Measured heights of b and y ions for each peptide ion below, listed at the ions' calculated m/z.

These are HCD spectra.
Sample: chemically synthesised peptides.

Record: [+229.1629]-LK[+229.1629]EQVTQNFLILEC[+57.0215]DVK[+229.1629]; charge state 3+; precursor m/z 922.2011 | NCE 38
#1 343.254 (8.0) "b1"
#2 350.760 (4.0) "b2++"
#3 376.276 (44.0) "y1"
#4 415.281 (19.0) "b3++"
#5 475.344 (53.0) "y2"
#6 479.310 (46.0) "b4++"
#7 528.845 (30.0) "b5++"
#8 579.368 (31.0) "b6++"
#9 590.371 (13.0) "y3"
#10 643.398 (46.0) "b7++"
#11 683.386 (1.0) "y9++"
#12 700.419 (100.0) "b8++"
#13 750.402 (23.0) "y4"
#14 773.953 (26.0) "b9++"
#15 829.555 (12.0) "b3"
#16 830.495 (6.0) "b10++"
#17 879.444 (20.0) "y5"
#18 887.037 (1.0) "b11++"
#19 957.613 (20.0) "b4"
#20 992.528 (24.0) "y6"
#21 1056.682 (14.0) "b5"
#22 1105.612 (11.0) "y7"
#23 1157.729 (7.0) "b6"
#24 1218.697 (4.0) "y8"
#25 1285.788 (4.0) "b7"
#26 1365.765 (1.0) "y9"
#27 1399.831 (7.0) "b8"
#28 1546.899 (2.0) "b9"

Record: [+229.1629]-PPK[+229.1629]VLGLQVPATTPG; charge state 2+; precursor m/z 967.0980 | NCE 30
#1 173.092 (12.5) "y2"
#2 274.140 (5.0) "y3"
#3 543.277 (17.5) "y6"
#4 582.399 (5.0) "b7++"
#5 646.429 (45.0) "b8++"
#6 695.963 (100.0) "b9++"
#7 780.008 (22.5) "b11++"
#8 830.532 (22.5) "b12++"
#9 880.602 (2.5) "b4"
#10 881.056 (27.5) "b13++"
#11 993.686 (5.0) "b5"
#12 1163.792 (5.0) "b7"
#13 1291.850 (20.0) "b8"
#14 1390.919 (45.0) "b9"
#15 1559.009 (2.5) "b11"

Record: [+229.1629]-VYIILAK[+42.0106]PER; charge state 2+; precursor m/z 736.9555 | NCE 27
#1 175.119 (38.0) "y1"
#2 329.239 (100.0) "b1"
#3 401.214 (21.0) "y3"
#4 492.302 (45.0) "b2"
#5 571.320 (14.0) "y4"
#6 605.386 (46.0) "b3"
#7 642.357 (27.0) "y5"
#8 718.470 (42.0) "b4"
#9 755.441 (32.0) "y6"
#10 831.554 (24.0) "b5"
#11 868.525 (35.0) "y7"
#12 902.591 (21.0) "b6"
#13 981.609 (22.0) "y8"
#14 1072.697 (29.0) "b7"
#15 1144.672 (59.0) "y9"

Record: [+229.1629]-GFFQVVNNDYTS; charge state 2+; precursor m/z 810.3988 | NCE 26
#1 207.098 (13.0) "y2"
#2 370.161 (3.0) "y3"
#3 434.260 (2.0) "b2"
#4 485.188 (1.0) "y4"
#5 581.328 (9.0) "b3"
#6 599.231 (1.0) "y5"
#7 709.387 (35.0) "b4"
#8 713.274 (4.0) "y6"
#9 808.456 (87.0) "b5"
#10 812.342 (3.0) "y7"
#11 907.524 (100.0) "b6"
#12 1021.567 (27.0) "b7"
#13 1135.610 (12.0) "b8"
#14 1250.637 (45.0) "b9"
#15 1413.700 (19.0) "b10"

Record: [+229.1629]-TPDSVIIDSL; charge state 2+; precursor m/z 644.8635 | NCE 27
#1 132.102 (8.0) "y1"
#2 219.134 (33.0) "y2"
#3 331.218 (4.0) "b1"
#4 334.161 (8.0) "y3"
#5 447.245 (10.0) "y4"
#6 543.298 (6.0) "b3"
#7 630.330 (12.0) "b4"
#8 729.398 (99.0) "b5"
#9 842.482 (100.0) "b6"
#10 955.566 (33.0) "b7"
#11 1070.593 (19.0) "b8"

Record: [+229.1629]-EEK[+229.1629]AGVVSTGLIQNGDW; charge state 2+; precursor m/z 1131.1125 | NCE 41
#1 205.097 (17.0) "y1"
#2 320.124 (9.0) "y2"
#3 359.213 (15.0) "b1"
#4 377.146 (1.0) "y3"
#5 488.255 (14.0) "b2"
#6 491.188 (2.0) "y4"
#7 629.874 (36.0) "b8++"
#8 680.398 (24.0) "b9++"
#9 708.909 (100.0) "b10++"
#10 765.451 (21.0) "b11++"
#11 821.993 (3.0) "b12++"
#12 845.513 (18.0) "b3"
#13 886.022 (1.0) "b13++"
#14 916.550 (13.0) "b4"
#15 973.572 (23.0) "b5"
#16 1072.640 (22.0) "b6"
#17 1171.709 (11.0) "b7"
#18 1258.741 (4.0) "b8"
#19 1359.788 (2.0) "b9"
#20 1416.810 (6.0) "b10"
#21 1529.894 (2.0) "b11"

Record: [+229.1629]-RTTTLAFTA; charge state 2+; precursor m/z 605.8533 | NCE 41
#1 191.103 (56.0) "y2"
#2 338.171 (3.0) "y3"
#3 345.211 (16.0) "b4++"
#4 386.271 (7.0) "b1"
#5 401.753 (47.0) "b5++"
#6 437.271 (100.0) "b6++"
#7 487.319 (1.0) "b2"
#8 510.806 (40.0) "b7++"
#9 561.329 (9.0) "b8++"
#10 689.414 (8.0) "b4"
#11 802.498 (20.0) "b5"
#12 873.536 (45.0) "b6"
#13 1020.604 (8.0) "b7"